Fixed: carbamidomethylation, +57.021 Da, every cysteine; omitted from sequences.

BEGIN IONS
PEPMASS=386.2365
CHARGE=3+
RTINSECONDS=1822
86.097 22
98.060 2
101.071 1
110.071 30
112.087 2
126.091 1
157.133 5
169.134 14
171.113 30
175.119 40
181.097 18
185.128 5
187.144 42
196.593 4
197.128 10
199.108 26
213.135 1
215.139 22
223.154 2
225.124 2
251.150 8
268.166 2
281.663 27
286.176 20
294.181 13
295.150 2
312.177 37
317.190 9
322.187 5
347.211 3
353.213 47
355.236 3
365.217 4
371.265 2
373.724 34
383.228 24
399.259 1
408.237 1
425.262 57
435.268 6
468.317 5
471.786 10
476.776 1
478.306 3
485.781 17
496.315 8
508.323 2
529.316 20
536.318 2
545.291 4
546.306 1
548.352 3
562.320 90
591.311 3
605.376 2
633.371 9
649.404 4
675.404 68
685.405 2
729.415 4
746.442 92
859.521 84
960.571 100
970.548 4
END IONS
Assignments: 175.119 (y1 +R) | 312.177 (y2 +H) | 425.262 (y3 +L) | 213.135 (y3^2) | 562.320 (y4 +H) | 281.663 (y4^2) | 675.404 (y5 +I) | 746.442 (y6 +A) | 373.724 (y6^2) | 859.521 (y7 +L) | 960.571 (y8 +T) | 529.316 (y9^2 +P) | 353.213 (y9^3) | 197.128 (b2 +VP) | 295.150 (y2-17) | 408.237 (y3-17) | 545.291 (y4-17) | 729.415 (y6-17) | 471.786 (y8-18^2) | 169.134 (a2) | 157.133 (LA-28 internal) | 171.113 (PT-28 internal) | 181.097 (PT-18 internal) | 185.128 (LA internal) | 187.144 (TL-28 internal) | 199.108 (PT internal) | 215.139 (TL internal) | 223.154 (IH-28 internal) | 251.150 (IH internal) | 268.166 (TLA-18 internal) | 286.176 (TLA internal) | 322.187 (AIH internal) | 383.228 (PTLA internal) | 399.259 (TLAI internal) | 435.268 (LAIH internal) | 496.315 (PTLAI internal) | 633.371 (PTLAIH internal) | 86.097 (imm L/I) | 110.071 (imm H) | 112.087 (imm R-17)
First choice: VPTLAIHLHR
Posterior probability: 99%
Other possibilities: none
Formula: C53H89N17O12 | Calculated monoisotopic mass: 1155.6877 Da | Precursor error: +0.0 ppm | Source protein: aspartyl aminopeptidase (SMACR_08078, A0A8S8ZSI8) | Residues: 204-213 | Protein's organism: Sordaria macrospora | Observed mass: 1155.688 Da | Order not fixed by the main ion series: none

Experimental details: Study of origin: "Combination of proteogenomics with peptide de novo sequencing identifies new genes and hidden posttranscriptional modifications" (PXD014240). The sample comes from Sordaria macrospora. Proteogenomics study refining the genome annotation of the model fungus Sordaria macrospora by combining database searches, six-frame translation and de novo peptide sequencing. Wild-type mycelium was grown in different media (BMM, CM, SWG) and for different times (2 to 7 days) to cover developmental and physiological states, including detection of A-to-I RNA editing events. The sample: strain: R19027 (wild type); genotype: wild type; genome: PRJNA391581; material: mycelium; time: 7 days; medium: BMM liquid medium; method: trypsin digestion, pH 8. Enzyme used for proteolysis: trypsin.